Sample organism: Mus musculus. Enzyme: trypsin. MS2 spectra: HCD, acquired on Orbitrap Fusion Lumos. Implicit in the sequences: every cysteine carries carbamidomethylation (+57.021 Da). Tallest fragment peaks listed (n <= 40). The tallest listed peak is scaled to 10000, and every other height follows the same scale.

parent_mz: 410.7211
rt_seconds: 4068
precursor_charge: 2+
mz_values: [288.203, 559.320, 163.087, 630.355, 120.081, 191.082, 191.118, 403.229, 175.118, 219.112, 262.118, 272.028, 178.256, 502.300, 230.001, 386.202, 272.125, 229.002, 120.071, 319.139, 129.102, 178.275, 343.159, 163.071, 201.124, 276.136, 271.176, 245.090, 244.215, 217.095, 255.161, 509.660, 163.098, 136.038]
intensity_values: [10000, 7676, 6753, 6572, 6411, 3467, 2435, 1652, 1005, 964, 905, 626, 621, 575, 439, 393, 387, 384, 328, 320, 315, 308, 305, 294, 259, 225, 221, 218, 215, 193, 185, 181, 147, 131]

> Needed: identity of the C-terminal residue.
R, arginine.

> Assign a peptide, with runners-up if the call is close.
[Carbamyl]-FAGVDIR
Conf.: 85%

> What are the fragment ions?
175.118  y(1)+ +R
288.203  y(2)+ +I
403.229  y(3)+ +D
502.300  y(4)+ +V
559.320  y(5)+ +G
630.355  y(6)+ +A
191.082  b(1)+ +[Carbamyl]-F
262.118  b(2)+ +A
319.139  b(3)+ +G
271.176  y(2)-NH3+
386.202  y(3)-NH3+
163.087  a(1)+
272.125  int. GVD
343.159  int. AGVD
120.081  F immonium